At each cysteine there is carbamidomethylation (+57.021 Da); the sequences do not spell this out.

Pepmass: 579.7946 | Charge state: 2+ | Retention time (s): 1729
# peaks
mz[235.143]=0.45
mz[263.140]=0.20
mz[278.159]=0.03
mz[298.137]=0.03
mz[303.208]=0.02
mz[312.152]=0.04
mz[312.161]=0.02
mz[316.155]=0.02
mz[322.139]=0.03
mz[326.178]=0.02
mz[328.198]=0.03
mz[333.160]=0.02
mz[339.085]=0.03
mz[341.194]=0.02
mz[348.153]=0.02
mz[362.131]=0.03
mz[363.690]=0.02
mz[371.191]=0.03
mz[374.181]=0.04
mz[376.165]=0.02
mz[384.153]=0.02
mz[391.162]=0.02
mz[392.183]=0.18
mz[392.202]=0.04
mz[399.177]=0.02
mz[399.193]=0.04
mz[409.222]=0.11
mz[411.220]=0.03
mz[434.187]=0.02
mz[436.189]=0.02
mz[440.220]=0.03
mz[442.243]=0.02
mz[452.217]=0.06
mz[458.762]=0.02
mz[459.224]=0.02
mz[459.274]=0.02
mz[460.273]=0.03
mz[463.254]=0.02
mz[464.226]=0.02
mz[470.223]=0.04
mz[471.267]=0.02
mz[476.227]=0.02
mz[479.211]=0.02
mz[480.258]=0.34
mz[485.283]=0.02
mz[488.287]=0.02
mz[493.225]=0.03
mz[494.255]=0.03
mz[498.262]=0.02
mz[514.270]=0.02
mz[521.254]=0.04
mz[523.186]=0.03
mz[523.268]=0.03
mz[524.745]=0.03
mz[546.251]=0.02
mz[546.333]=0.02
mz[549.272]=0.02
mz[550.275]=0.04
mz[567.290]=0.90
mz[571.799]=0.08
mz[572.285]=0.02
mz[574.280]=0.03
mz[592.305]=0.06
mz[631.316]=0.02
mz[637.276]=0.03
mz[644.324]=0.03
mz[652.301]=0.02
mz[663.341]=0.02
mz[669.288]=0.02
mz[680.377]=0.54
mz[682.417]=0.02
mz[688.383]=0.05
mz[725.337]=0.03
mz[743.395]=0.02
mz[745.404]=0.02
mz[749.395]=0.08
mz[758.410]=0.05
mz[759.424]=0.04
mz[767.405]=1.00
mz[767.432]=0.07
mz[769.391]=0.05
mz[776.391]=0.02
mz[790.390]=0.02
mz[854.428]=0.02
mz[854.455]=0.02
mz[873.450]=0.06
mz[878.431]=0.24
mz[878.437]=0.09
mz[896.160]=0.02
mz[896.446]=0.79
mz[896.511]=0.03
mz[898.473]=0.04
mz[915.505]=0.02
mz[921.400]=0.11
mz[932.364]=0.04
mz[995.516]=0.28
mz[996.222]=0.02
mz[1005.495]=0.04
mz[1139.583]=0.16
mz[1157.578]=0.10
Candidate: YVESLSAYAR
Assignment confidence: firm, 99%
Formula: C52H79N13O17
Monoisotopic mass: 1157.5717 Da
Precursor error: +2.6 ppm
Backbone bonds with an ion: 7 of 9
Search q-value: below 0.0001
Organism: Caulobacter vibrioides
Precursor neutral mass: 1157.575 Da
Fragment ions: {"y7": 767.405, "y5": 567.290, "y8": 896.446, "y6": 680.377, "a2": 235.143, "y4": 480.258, "y9": 995.516, "b2": 263.140, "b3": 392.183, "y3": 409.222, "y8-18": 878.437, "y7-18": 749.395, "b5": 592.305, "b5-18": 574.280, "y8-17^2": 440.220, "internal-SAY": 322.139, "y9^2": 498.262, "y5-18": 549.272, "y6-17": 663.341, "b4": 479.211}

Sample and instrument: Species of origin: Caulobacter vibrioides NA1000. Sample details: strain: NA1000; material: whole cells. The digesting enzyme was trypsin. The instrument used was timsTOF Pro.